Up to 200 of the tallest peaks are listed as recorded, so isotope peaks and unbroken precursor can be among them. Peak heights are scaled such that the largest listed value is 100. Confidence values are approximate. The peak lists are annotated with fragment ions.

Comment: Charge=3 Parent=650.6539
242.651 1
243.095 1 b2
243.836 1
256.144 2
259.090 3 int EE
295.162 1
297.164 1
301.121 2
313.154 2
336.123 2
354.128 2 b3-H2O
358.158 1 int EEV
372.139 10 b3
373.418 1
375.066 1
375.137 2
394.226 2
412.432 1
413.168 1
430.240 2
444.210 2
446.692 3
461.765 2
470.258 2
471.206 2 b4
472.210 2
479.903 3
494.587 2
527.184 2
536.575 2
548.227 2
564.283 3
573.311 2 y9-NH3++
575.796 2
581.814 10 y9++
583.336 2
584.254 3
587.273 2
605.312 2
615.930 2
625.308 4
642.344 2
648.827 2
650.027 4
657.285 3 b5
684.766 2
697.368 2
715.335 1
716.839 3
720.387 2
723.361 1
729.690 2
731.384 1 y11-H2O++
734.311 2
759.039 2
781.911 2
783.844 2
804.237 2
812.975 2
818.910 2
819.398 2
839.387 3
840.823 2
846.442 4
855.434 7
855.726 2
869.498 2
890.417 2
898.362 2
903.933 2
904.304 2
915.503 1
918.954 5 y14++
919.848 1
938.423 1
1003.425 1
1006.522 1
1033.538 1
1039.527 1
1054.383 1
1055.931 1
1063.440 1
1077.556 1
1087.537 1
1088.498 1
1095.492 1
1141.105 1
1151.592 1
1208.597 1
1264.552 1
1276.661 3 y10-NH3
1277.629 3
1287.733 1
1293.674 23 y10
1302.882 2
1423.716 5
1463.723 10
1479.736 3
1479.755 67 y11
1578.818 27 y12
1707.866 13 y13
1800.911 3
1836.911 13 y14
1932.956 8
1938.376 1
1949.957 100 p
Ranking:
* [+42.0106]-AEEVWMGTWRPHRPR (confidence 90%)
PTMs: acetylation on the N-terminus | Calculated mass: 1948.9479 Da | Protein: Ciliary microtubule associated protein 1A (Cimap1a, Q920N1) | Residues: 2-16 | Taxon: Mus musculus | Observed mass: 1948.940 Da | Order taken from the database: G7-R15

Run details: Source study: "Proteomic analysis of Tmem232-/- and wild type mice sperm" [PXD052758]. organism=Mus musculus. The proteins were cleaved with trypsin. Data acquired on timsTOF Pro. Peaks come from MaxQuant's processed lists, in which most multiply charged fragments are given as 1+.